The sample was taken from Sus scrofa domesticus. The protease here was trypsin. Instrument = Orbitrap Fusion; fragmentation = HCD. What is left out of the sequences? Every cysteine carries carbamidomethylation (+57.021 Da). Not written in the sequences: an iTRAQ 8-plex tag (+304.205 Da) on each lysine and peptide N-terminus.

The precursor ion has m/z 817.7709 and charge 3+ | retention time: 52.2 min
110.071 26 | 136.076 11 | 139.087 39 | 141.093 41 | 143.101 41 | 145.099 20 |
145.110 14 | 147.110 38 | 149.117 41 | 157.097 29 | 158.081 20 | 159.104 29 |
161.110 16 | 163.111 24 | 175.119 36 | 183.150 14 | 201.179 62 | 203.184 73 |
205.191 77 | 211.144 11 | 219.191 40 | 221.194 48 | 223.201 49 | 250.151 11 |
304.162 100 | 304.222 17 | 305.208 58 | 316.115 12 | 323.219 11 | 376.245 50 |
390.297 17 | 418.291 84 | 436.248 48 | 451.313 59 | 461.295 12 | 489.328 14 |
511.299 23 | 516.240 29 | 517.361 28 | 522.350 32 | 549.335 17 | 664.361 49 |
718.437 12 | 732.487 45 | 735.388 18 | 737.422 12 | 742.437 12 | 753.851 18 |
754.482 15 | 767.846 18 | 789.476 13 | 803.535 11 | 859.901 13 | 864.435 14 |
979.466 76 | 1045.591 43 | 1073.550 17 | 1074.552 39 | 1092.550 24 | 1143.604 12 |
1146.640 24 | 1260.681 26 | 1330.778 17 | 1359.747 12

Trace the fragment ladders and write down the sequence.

Given a precursor m/z of 817.7709 and a charge of 3+, the neutral mass equals 2450.291 Da.

y series (read from the C-terminus; start 19.018, water plus a proton):
y1 175.119: +156.101 = R
y2 304.162: +129.043 = E
y4 516.240: +212.078 = perhaps D + P (order unknown)
y6 1045.591: +529.351 = perhaps K(+304.21) + P (order unknown)
y7 1146.640: +101.049 = T
y8 1260.681: +114.041 = N
y9 1359.747: +99.066 = V
MH+ minus the last y ion: 1091.55 = a gap that this step does not resolve

b ladder, starting at 1.007 for a proton, read from the N-terminus:
b1 436.248: +435.241 = M with the terminal +304.21
b2 549.335: +113.087 = L/I
b3 664.361: +115.026 = D
b5 864.435: +200.074 = perhaps A + E (order unknown)
b6 979.466: +115.031 = D
b7 1092.550: +113.084 = L/I

What the steps support is MLD{200.074}DLVNT{529.351}{212.078}ER; they leave the rest open. L = Leu or Ile.

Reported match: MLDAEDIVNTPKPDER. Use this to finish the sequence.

AE accounts for the 200.074 gap (calc. 200.080).
PK[+304.2054] accounts for the 529.351 gap (calc. 529.353).
PD accounts for the 212.078 gap (calc. 212.080).
Total: 2450.294 Da calculated, 2450.291 Da from the precursor.

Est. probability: 99%
Explained peaks:
mz,ion
175.119,y1
304.162,y2
316.115,internal DAE
436.248,b1
516.240,y4
549.335,b2
664.361,b3
742.437,internal PKPD
864.435,b5
979.466,b6
1045.591,y6
1092.550,b7
1146.640,y7
1260.681,y8
1359.747,y9